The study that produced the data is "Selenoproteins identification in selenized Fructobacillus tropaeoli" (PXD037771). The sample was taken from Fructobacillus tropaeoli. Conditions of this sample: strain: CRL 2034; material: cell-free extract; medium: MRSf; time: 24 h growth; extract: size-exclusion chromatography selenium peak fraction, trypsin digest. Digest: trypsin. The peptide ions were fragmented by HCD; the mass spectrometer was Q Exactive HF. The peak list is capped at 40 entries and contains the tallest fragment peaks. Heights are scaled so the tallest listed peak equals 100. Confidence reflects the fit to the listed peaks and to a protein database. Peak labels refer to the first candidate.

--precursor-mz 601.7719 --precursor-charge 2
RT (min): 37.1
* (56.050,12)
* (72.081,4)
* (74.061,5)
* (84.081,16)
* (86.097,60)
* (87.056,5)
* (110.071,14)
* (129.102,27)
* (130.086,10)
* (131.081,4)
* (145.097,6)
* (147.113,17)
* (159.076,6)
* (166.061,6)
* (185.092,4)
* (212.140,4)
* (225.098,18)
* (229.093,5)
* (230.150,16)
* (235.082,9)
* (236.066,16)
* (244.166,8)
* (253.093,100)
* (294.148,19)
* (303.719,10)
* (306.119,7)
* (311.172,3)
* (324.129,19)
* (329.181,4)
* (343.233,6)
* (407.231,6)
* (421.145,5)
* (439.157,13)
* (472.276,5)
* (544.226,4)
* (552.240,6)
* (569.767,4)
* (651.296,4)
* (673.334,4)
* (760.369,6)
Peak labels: 84.081: imm. K-17 | 86.097: imm. L/I | 110.071: imm. H | 129.102: y1-18 | 130.086: y1-17 | 147.113: y1 | 225.098: a2 | 230.150: y2-64 | 235.082: b2-18 | 253.093: b2 | 294.148: y2 | 306.119: b3-18 | 324.129: b3 | 343.233: y3-64 | 407.231: y3 | 421.145: b4-18 | 439.157: b4 | 472.276: y4-64 | 552.240: b5 | 569.767: parent-64^2+ | 651.296: y5
ID: DHADIDELM(ox)K
Estimated confidence: 0.99
Lower-ranked matches: -
Modified residues: oxidation on M9 | Precursor mass error: +0.6 ppm | Measured neutral mass: 1201.529 Da | Order taken from the database: D1-H2, D6-E7